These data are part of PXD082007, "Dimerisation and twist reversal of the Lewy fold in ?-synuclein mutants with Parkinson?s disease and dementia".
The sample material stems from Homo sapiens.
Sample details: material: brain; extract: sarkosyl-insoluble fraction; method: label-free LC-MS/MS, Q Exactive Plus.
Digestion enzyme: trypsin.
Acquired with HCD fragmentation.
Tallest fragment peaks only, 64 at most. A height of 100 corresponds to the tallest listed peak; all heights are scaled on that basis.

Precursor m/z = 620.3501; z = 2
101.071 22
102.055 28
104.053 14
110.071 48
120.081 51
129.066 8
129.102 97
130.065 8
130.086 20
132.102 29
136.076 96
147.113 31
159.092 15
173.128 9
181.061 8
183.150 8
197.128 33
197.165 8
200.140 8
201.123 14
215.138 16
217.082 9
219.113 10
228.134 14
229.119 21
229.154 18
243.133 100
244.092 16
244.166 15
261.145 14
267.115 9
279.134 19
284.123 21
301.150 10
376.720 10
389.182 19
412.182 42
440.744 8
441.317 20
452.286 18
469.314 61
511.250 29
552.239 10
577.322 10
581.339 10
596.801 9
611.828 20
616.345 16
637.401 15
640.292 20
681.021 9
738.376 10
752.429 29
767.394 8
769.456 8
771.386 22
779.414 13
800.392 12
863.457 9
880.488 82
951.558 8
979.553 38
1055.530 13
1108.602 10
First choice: KLNIPADQVEL
Chance of being right: 99%
Chemical formula: C55H94N14O18
Monoisotopic mass: 1238.6871 Da
Explained intensity: 46%
Bonds covered: 6 of 10
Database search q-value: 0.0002
From protein: Pyridoxal phosphate homeostasis protein (PLPBP, O94903)
Residues: 211-221
Protein's organism: Homo sapiens
Precursor neutral mass: 1238.686 Da
Cleavage: one end was not made by the enzyme
Residues whose order the peaks leave open: K1-I4, P5-A6
Labelled peaks: [(132.102, "y1"), (261.145, "y2"), (771.386, "y7"), (469.314, "b4"), (637.401, "b6"), (752.429, "b7"), (376.720, "b7++"), (880.488, "b8"), (440.744, "b8++"), (979.553, "b9"), (1108.602, "b10"), (243.133, "y2-H2O"), (452.286, "b4-NH3"), (863.457, "b8-NH3"), (441.317, "a4"), (951.558, "a9"), (611.828, "precursor-NH3++"), (284.123, "int PAD"), (412.182, "int PADQ"), (511.250, "int PADQV"), (640.292, "int PADQVE"), (101.071, "Q immonium"), (102.055, "E immonium")]